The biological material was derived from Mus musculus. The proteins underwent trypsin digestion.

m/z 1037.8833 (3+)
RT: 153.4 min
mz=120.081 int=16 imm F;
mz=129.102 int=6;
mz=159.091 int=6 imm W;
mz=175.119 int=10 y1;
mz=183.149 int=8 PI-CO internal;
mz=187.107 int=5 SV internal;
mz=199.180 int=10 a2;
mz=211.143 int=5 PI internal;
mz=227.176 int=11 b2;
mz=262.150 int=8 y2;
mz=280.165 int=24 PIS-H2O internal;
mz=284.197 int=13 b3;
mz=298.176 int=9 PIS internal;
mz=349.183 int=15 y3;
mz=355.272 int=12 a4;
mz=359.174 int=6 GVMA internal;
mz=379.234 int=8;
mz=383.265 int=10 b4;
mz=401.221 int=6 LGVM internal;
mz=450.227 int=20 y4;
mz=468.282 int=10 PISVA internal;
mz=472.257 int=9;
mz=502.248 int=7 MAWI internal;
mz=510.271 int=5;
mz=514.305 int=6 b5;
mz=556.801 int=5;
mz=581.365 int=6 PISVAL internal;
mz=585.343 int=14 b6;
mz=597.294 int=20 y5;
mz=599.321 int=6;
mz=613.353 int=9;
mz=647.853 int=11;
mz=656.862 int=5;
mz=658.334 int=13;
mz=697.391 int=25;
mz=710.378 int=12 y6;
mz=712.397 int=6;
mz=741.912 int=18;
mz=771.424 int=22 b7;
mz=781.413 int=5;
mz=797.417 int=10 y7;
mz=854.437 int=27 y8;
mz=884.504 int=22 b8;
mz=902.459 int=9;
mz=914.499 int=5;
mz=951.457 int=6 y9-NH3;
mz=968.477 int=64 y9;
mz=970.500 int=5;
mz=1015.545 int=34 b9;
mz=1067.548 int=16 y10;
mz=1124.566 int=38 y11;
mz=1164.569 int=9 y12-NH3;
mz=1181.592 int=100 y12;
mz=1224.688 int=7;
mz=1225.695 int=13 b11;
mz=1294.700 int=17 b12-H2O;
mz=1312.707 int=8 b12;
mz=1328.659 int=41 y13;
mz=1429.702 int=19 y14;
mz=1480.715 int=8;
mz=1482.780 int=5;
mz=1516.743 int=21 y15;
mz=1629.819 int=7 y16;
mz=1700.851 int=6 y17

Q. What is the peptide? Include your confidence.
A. {"LLGVMAWIMPISVALSTFGGVNGSLFTSSR": 0.99}

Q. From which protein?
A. Large neutral amino acids transporter small subunit 2 (Slc7a8, Q9QXW9), residues 309 to 338.

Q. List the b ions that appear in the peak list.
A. b2, b3, b4, b5, b6, b7, b8, b9, b11 and b12.